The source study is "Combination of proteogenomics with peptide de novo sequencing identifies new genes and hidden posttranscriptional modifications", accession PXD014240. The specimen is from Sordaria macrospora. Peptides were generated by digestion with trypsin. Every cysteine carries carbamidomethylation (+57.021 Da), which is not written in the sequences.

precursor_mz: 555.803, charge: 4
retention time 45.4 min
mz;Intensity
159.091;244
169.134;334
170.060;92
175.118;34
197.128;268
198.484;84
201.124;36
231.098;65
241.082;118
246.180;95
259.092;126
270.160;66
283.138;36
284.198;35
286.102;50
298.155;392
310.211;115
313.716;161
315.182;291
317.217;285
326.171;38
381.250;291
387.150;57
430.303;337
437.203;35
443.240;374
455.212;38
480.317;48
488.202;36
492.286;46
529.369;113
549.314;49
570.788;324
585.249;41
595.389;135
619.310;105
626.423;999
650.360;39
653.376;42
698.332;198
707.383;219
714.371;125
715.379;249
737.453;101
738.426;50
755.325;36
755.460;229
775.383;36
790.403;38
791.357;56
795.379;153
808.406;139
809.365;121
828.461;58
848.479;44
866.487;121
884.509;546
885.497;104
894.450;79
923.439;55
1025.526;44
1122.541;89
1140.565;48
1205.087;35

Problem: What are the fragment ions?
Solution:
  246.180 y2
  317.217 y3
  430.303 y4
  529.369 y5
  626.423 y6
  313.716 y6++
  755.460 y7
  884.509 y8
  492.286 y9++
  315.182 b2
  443.240 b3
  653.376 b5
  1025.526 b8
  1140.565 b9
  570.788 b9++
  619.310 b10++
  737.453 y7-H2O
  738.426 y7-NH3
  866.487 y8-H2O
  298.155 b2-NH3
  1122.541 b9-H2O
  169.134 internal PV-CO
  197.128 internal PV
  231.098 internal EE-CO
  241.082 internal EE-H2O
  259.092 internal EE
  284.198 internal VIA
  310.211 internal PVI
  326.171 internal PVE
  381.250 internal PVIA
  455.212 internal PVEE
  480.317 internal PVIAV
  698.332 internal PLKEDD
  159.091 W immonium

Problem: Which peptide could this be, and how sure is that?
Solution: WKQPLKEDDPVEEPVIAVK
Estimated confidence: 99%

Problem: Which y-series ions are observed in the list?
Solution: y2, y3, y4, y5, y6, y7, y8 and y9.

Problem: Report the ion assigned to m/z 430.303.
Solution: m/z 430.303 is assigned as y4, that is, the last 4 residues (IAVK), charge 1+.